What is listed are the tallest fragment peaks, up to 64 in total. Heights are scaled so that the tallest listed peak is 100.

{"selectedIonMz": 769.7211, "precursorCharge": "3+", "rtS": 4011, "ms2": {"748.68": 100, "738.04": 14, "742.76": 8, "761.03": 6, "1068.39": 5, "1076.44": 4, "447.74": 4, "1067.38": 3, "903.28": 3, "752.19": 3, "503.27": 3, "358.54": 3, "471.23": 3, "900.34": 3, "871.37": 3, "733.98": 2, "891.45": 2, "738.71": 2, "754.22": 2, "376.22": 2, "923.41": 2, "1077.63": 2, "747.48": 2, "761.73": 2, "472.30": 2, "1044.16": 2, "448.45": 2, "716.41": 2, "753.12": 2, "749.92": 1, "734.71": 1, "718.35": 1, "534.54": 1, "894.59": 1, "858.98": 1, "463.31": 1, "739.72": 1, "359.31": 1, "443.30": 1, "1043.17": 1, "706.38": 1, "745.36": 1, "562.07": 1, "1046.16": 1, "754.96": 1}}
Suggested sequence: [TMT6plex]-GTDIM[Oxidation]YTGTLDC[Carbamidomethyl]W[Oxidation]RK[TMT6plex], 40% or none of these, 60%
Explained peaks: {"y4(2+)": 447.74, "y12(2+)": 903.28, "b3": 503.27}

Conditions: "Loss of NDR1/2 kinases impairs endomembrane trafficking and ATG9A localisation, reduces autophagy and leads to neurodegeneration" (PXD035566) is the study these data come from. This one is from Mus musculus. The peptides result from digestion with trypsin. Spectra were acquired by CID fragmentation; the instrument was Orbitrap Eclipse. Fragment masses are of low resolution, good to about 0.5 m/z.